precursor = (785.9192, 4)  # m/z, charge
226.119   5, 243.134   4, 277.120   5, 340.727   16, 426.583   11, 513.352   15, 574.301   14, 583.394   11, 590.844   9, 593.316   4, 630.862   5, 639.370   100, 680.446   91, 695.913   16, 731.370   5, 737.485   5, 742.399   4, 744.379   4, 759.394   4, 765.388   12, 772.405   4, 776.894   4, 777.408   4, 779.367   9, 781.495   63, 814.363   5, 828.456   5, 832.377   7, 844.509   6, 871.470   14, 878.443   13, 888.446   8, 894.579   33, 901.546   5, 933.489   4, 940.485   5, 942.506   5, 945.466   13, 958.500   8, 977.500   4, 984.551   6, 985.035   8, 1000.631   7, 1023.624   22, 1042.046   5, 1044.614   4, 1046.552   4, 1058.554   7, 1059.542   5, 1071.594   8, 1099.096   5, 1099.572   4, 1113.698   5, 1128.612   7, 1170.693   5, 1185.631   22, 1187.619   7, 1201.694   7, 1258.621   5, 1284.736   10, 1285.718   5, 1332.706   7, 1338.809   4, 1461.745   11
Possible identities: {"KDGNASGTTLLEALDC[Trioxidation]ILPPTRPTDKPLR": 0.35, "anything else": 0.65}
Observed mass: 3139.648 Da
What each peak is: y11++ (639.370); y12++ (695.913); y4 (513.352); b10 (945.466); y11+++ (426.583); y10++ (590.844); b11 (1058.554); b9 (832.377); b9-H2O (814.363); y11-NH3++ (630.862); b13 (1258.621); b2-H2O (226.119); y18++ (1042.046); y16-NH3++ (933.489)

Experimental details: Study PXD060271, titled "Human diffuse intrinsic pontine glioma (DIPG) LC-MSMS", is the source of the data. The sample analysed here came from Homo sapiens. Experimental condition: material: cells; extract: anti-Flag immunoprecipitation. The peptides come from proteins digested with trypsin. Fragmentation was carried out by HCD, with Q Exactive HF as the instrument.